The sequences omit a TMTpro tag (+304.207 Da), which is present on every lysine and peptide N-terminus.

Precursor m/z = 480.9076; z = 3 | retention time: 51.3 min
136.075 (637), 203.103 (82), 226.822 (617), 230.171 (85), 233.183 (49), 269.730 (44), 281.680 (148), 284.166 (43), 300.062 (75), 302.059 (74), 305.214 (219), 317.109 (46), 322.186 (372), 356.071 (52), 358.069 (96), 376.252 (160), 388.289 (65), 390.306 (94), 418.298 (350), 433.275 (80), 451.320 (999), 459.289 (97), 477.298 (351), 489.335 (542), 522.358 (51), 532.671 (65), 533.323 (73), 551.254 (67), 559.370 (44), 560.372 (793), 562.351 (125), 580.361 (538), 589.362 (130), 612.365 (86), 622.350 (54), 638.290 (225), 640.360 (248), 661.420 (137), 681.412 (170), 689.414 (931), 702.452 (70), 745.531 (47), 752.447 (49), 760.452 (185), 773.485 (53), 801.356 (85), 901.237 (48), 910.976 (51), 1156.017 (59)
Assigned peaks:
m/z 136.075: Y immonium
m/z 305.214: cleaved tag
m/z 317.109: int SND
m/z 322.186: y2
m/z 376.252: b1
m/z 459.289: b2-H2O
m/z 477.298: b2
m/z 551.254: y4
m/z 612.365: a3
m/z 622.350: b3-H2O
m/z 638.290: y5
m/z 640.360: b3
m/z 801.356: y6
Peptide call: ATYYSNDFR, confident, 99%
Mods: only the fixed ones; Chemical formula: C59[13C]7H94N14[15N]2O20; Calculated monoisotopic mass: 1439.7006 Da; Bond coverage: 6 of 8; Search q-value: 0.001; Measured neutral mass: 1439.701 Da; Order not shown by the fragments: N6-D7, F8-R9
Probable second peptide in the scan: LAAEATEK, charge 3, m/z 480.96; its peaks: y1 451.320, b2 489.335, b3 560.372, y2 580.361, y3 681.412, b4 689.414, y4 752.447, b5 760.452

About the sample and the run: Digestion of the proteins employed trypsin. Note that the instrument was Orbitrap Fusion Lumos.